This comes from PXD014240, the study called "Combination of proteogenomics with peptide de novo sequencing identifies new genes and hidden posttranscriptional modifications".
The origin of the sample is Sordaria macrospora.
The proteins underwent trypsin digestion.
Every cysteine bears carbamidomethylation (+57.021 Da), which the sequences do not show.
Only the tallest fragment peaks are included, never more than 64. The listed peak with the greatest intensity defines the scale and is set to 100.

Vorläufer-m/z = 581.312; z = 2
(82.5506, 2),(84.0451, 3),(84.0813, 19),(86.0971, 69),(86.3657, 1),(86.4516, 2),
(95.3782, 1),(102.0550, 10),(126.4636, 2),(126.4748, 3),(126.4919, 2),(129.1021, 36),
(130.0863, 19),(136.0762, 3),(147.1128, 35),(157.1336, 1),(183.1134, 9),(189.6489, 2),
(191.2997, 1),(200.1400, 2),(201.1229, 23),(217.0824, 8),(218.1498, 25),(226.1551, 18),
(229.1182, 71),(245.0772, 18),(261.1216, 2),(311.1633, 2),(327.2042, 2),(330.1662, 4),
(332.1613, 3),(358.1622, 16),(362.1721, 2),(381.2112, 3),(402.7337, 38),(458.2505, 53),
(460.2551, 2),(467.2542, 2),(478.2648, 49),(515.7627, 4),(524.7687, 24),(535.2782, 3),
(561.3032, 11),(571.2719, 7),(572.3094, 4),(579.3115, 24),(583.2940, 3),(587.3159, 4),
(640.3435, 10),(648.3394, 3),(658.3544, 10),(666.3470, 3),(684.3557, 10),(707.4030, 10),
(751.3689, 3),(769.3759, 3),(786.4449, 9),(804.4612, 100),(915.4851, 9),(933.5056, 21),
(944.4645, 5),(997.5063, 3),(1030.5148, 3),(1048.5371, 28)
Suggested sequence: IDEPKTPYAK
ID confidence: 99%
Elemental formula: C53H84N12O17
Theoretical neutral mass: 1160.6077 Da
Share of listed intensity explained: 93%
From protein: Glc8 protein (SMACR_07952, A0A8S8ZSQ0)
Residues: 136-145
Organism: Sordaria macrospora
Measured neutral mass: 1160.609 Da
Residues the ladder does not order: none
Fragment annotation:
m/z 84.05: imm(E-H2O)
m/z 84.08: imm(K-NH3)
m/z 86.10: imm(L/I)
m/z 102.06: imm(E)
m/z 129.10: y1-H2O+
m/z 130.09: y1-NH3+
m/z 136.08: imm(Y)
m/z 147.11: y1+
m/z 200.14: y2-H2O+
m/z 201.12: a2+
m/z 217.08: internal DE-CO
m/z 218.15: y2+
m/z 226.16: internal PK
m/z 229.12: b2+
m/z 245.08: internal DE
m/z 261.12: internal PY
m/z 327.20: internal PKT
m/z 330.17: a3+
m/z 332.16: internal PYA
m/z 358.16: b3+
m/z 362.17: internal TPY
m/z 381.21: y3+
m/z 402.73: y7++
m/z 458.25: y8-H2O++
m/z 460.26: y4-H2O+
m/z 467.25: y8++
m/z 478.26: y4+
m/z 515.76: y9-H2O++
m/z 524.77: y9++
m/z 561.30: y5-H2O+
m/z 572.31: p-H2O++
m/z 579.31: y5+
m/z 587.32: internal PKTPY
m/z 658.35: internal PKTPYA
m/z 666.35: b6-H2O+
m/z 684.36: b6+
m/z 707.40: y6+
m/z 786.44: y7-H2O+
m/z 804.46: y7+
m/z 915.49: y8-H2O+
m/z 933.51: y8+
m/z 944.46: b8+
m/z 997.51: b9-H2O+
m/z 1030.51: y9-H2O+
m/z 1048.54: y9+